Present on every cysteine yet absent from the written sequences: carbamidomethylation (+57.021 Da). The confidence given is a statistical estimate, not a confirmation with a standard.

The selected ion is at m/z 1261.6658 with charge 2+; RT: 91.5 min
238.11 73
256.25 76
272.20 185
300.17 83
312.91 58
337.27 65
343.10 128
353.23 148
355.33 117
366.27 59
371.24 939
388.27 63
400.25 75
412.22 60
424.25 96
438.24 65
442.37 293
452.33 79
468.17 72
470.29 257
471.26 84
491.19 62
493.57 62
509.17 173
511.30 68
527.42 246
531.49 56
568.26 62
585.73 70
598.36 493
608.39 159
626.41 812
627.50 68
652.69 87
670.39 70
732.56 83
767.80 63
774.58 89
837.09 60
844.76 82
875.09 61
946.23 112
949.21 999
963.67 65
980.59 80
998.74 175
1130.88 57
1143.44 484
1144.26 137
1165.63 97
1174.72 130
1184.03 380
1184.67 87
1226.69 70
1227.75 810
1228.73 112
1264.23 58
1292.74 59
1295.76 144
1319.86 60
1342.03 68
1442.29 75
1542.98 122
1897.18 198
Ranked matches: {"GVPSADVPGTVTTLPGEIVFNAGAPR": 0.99}
Modifications: none; Molecular formula: C112H180N30O36; Calculated monoisotopic mass: 2521.3177 Da; Protein match: Multifunctional fusion protein (ureB, A0A1S1P7X3); Taxon: Methylorubrum extorquens; Order not shown by the fragments: G1-V2, P3-A5, P8-V11, T12-L14, G16-V19, F20-A22, P25-R26
Fragment ions: y(2) 272.20; y(3) 343.10; y(4) 400.25; y(7) 732.56; y(11) 1130.88; y(12) 1227.75; y(15) 1542.98; y(19) 1897.18; y(19)++ 949.21; y(20)++ 998.74; y(24)++ 1184.03; b(5) 412.22; b(6) 527.42; b(7) 626.41; b(11) 980.59; b(14) 1295.76; y(6)-NH3 568.26; y(24)-H2O++ 1174.72; b(6)-H2O 509.17; b(7)-H2O 608.39; a(7) 598.36; b(7) 13C 627.50; y(12) 13C 1228.73

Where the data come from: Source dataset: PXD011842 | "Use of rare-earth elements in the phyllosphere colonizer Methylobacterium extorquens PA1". The sample was obtained from Methylorubrum extorquens PA1. Protease used: trypsin. Instrument used: Orbitrap Fusion. Fragmentation used: HCD. Fragments were measured at unit resolution, so match them within 0.5 m/z.